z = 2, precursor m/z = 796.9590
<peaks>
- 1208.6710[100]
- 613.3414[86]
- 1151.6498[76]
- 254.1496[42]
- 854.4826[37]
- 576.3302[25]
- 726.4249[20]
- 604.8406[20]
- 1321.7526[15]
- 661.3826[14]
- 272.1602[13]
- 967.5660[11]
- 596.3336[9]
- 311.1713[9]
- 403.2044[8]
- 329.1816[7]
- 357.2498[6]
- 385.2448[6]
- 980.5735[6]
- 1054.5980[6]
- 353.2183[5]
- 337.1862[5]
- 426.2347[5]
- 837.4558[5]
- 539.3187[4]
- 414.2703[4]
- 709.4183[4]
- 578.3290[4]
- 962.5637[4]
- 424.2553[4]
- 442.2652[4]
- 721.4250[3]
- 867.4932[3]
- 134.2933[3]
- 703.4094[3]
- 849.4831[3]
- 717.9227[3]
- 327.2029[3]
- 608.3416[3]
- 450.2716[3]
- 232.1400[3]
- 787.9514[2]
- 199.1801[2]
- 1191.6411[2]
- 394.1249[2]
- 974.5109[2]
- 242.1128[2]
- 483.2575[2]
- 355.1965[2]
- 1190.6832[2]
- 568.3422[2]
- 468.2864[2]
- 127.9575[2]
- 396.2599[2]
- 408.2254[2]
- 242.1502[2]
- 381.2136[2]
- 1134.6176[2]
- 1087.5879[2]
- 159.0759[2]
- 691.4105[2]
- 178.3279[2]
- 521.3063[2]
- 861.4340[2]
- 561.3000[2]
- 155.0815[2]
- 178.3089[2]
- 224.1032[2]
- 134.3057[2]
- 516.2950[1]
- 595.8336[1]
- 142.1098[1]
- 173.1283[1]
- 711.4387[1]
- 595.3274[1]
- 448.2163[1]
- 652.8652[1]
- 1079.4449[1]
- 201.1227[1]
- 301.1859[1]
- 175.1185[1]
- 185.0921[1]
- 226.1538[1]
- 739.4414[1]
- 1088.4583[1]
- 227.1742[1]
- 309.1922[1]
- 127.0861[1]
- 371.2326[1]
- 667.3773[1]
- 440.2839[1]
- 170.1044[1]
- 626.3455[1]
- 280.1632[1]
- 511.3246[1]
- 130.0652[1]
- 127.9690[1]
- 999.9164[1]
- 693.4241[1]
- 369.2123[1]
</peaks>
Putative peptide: ASIIGPSIQIPIGNGR - 0.99
Modified residues: none | Elemental formula: C70H121N21O21 | Precursor mass error: -0.7 ppm | Stretches of unproven order: A1-S2, P11-I12, G13-N14
Fragment ions: int GP-CO at 127.09, int GP at 155.08, b2 at 159.08, int SI-CO at 173.13, y1 at 175.12, int PS at 185.09, int II-CO at 199.18, int SI at 201.12, int GPS-H2O at 224.10, int II at 227.17, y2 at 232.14, int GPS at 242.11, int IQ at 242.15, b3-H2O at 254.15, b3 at 272.16, int SIQ-H2O at 311.17, int SIQ at 329.18, int IGPS at 355.20, a4 at 357.25, b4 at 385.24, y4 at 403.20, a5 at 414.27, b5-H2O at 424.26, int PSIQ at 426.23, b5 at 442.27, a6 at 511.32, b6-H2O at 521.31, b6 at 539.32, y11 2+ at 576.33, y12-H2O 2+ at 595.83, y12 2+ at 604.84, b7-H2O at 608.34, y6 at 613.34, b7 at 626.35, y13-NH3 2+ at 652.87, y13 2+ at 661.38, y14 2+ at 717.92, b8-H2O at 721.43, y7 at 726.42, precursor-H2O 2+ at 787.95, y8-NH3 at 837.46, b9-H2O at 849.48, y8 at 854.48, b9 at 867.49, b10-H2O at 962.56, y9 at 967.57, b10 at 980.57, y10 at 1054.60, y11-NH3 at 1134.62, y11 at 1151.65, y12-NH3 at 1191.64, y12 at 1208.67, y13 at 1321.75

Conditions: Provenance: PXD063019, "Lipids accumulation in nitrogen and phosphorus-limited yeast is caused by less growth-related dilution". Species listed for the study: Yarrowia lipolytica and Rhodotorula toruloides. The sample: strain: IFO0880; material: cells; method: label-free data-dependent acquisition, Orbitrap Fusion Lumos. Digestion enzyme: trypsin. Peptides were fragmented with HCD.